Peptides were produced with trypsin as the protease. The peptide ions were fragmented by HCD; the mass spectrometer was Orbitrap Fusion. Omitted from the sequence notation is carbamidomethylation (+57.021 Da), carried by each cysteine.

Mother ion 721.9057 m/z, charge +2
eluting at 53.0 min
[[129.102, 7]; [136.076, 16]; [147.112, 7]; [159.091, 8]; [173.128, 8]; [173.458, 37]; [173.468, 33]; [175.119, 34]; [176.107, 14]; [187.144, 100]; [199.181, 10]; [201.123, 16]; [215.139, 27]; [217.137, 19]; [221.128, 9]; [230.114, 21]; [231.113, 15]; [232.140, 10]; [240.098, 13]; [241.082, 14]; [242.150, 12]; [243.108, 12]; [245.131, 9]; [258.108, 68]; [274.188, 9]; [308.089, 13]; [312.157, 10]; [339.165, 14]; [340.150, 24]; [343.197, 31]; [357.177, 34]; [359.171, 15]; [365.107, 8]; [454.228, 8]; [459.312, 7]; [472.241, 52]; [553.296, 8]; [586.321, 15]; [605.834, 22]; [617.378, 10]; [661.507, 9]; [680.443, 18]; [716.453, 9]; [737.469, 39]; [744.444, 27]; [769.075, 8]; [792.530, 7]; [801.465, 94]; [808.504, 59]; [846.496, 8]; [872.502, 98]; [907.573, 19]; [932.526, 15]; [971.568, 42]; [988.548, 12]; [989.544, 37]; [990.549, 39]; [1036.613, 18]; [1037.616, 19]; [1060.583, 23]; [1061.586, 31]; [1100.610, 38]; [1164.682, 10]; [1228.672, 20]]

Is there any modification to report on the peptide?
Yes. Modification entry: oxidation on M10.

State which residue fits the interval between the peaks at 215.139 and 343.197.
Measured gap 128.058 versus residue mass 128.059: a match to glutamine (Q).

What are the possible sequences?
1. TIQEVAGPLM[+15.9949]LVR - near certain

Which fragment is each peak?
175.119 is y(1); 187.144 is a(2); 215.139 is b(2); 230.114 is int. QE-CO; 240.098 is int. QE-H2O; 242.150 is int. IQ; 258.108 is int. QE; 274.188 is y(2); 339.165 is int. QEV-H2O; 343.197 is b(3); 357.177 is int. QEV; 454.228 is b(4)-H2O; 472.241 is b(4); 553.296 is b(5)-H2O; 605.834 is y(11)-H2O++; 680.443 is y(6)-CH4SO; 737.469 is y(7)-CH4SO; 744.444 is y(6); 801.465 is y(7); 808.504 is y(8)-CH4SO; 872.502 is y(8); 907.573 is y(9)-CH4SO; 971.568 is y(9); 1036.613 is y(10)-CH4SO; 1037.616 is y(10)-CH4SO 13C; 1100.610 is y(10); 1228.672 is y(11)

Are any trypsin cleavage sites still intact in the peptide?
Missed cleavages: none.

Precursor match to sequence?
Compared with the calculated m/z (721.9054), the error amounts to +0.4 ppm.

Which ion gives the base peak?
The ion observed at m/z 187.144 is a(2). It represents the first 2 residues (TI), charge 1+, minus CO.